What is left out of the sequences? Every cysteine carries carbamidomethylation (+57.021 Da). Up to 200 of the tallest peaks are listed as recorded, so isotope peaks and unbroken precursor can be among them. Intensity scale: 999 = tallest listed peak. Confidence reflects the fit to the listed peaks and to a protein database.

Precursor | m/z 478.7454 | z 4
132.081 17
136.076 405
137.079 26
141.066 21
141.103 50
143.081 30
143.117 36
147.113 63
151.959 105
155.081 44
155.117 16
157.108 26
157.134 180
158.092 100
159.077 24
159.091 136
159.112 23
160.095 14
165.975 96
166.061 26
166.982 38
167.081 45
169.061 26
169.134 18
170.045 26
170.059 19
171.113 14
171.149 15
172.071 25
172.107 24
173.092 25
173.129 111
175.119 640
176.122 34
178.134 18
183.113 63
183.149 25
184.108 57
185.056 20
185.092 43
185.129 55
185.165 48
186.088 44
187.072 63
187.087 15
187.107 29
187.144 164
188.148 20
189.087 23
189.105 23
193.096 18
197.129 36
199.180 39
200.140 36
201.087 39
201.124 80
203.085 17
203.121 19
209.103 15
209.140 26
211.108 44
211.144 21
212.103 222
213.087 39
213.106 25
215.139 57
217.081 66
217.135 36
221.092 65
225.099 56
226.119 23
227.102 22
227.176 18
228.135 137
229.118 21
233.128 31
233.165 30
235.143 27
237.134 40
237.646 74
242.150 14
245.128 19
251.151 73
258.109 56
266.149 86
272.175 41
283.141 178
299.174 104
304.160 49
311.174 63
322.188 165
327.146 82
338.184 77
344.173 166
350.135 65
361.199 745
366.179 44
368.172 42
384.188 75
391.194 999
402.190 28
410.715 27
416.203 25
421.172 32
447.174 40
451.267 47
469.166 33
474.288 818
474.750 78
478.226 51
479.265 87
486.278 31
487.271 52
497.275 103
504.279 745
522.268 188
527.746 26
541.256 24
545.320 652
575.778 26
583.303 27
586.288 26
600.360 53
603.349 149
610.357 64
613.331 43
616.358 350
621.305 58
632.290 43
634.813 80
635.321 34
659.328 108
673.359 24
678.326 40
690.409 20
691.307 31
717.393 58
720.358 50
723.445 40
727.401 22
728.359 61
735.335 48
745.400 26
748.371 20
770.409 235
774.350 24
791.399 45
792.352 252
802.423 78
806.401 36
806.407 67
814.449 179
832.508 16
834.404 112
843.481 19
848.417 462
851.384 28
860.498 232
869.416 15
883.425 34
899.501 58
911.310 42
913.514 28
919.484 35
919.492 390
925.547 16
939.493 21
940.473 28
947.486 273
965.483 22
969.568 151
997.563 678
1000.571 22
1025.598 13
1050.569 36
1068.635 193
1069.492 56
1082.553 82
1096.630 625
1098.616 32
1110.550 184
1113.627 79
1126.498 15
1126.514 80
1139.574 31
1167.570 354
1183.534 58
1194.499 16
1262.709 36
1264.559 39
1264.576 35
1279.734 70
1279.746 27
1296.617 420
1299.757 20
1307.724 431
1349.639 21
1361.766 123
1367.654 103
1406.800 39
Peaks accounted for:
- 136.076: imm Y
- 137.079: imm Y iso1
- 143.081: int. AA
- 157.108: y1-H2O
- 157.134: int. AL-CO
- 158.092: y1-NH3
- 159.077: int. GE-CO
- 159.091: imm W
- 160.095: imm W iso1
- 169.061: int. GE-H2O
- 173.092: int. EA-CO
- 175.119: y1
- 176.122: y1 iso1
- 185.129: int. AL
- 186.088: int. NA
- 187.072: int. GE
- 187.087: int. NA iso1
- 193.096: int. YG-CO
- 200.140: a2
- 201.087: int. EA
- 209.103: int. HA
- 211.108: b2-NH3
- 221.092: int. YG
- 228.135: b2
- 237.646: y3++
- 258.109: int. GEA
- 299.174: b3
- 344.173: y2-NH3
- 350.135: int. YGE
- 361.199: y2
- 416.203: b8-NH3++
- 421.172: int. YGEA
- 474.288: y3
- 545.320: y4
- 575.778: b11-NH3++
- 583.303: b5
- 616.358: y5
- 621.305: y11-NH3++
- 745.400: y6
- 791.399: b7
- 802.423: y7
- 834.404: y15-NH3++
- 848.417: b8
- 919.492: a9
- 947.486: b9
- 965.483: y8
- 1082.553: a10
- 1110.550: b10
- 1139.574: a11
- 1167.570: b11
- 1296.617: b12
- 1349.639: b13-H2O
- 1367.654: b13
Possible identities:
1. INAFHAHGVYGEAALWR (confidence 99%)
Elemental formula: C89H126N26O22
Monoisotopic mass: 1910.9540 Da
Precursor error: -0.8 ppm
Share of listed intensity explained: 42%
Species: Enterobacter cloacae
Measured neutral mass: 1910.952 Da
Residues the ladder does not order: I1-N2, F4-H5, A6-H7

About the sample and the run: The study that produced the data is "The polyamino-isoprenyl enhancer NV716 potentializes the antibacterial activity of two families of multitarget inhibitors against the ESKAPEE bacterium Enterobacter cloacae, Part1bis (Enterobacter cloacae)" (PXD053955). Sample origin: Enterobacter cloacae. Conditions of this sample: strain: ATCC 23355; material: cell lysate; extract: streptavidin enrichment of click-labelled proteins. Proteolytic enzyme: trypsin. Data were collected on Q Exactive Plus. Fragment m/z values are singly charged equivalents where a charge could be assigned, and as recorded otherwise.